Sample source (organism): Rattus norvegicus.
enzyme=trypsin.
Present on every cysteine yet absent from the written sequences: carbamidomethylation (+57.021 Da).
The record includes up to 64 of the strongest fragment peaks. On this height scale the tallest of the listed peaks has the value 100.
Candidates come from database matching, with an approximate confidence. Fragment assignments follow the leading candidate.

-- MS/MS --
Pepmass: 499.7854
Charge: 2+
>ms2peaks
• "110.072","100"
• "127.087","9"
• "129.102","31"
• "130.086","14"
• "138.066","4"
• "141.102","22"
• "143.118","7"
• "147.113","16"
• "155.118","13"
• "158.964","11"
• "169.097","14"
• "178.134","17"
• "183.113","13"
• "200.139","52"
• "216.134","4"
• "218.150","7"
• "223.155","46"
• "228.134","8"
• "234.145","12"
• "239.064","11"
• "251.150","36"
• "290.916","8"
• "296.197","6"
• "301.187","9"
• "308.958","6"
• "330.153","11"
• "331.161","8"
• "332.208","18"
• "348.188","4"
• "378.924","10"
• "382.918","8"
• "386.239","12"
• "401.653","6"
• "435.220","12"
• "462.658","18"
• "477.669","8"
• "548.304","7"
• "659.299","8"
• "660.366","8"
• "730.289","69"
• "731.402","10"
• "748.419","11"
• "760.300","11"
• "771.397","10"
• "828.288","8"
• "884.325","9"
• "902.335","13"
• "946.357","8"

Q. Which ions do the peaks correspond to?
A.
y1: 147.113
y2: 234.145
y3: 348.188
y4: 435.220
y5: 548.304
y7: 748.419
b2: 251.150
y1-H2O: 129.102
y1-NH3: 130.086
y2-H2O: 216.134
y3-NH3: 331.161
b3-H2O: 332.208
a2: 223.155
imm. H: 110.072

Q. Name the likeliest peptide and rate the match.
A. HLVTLSNSK
Reliability: almost certain, 99%
Not ruled out: nothing close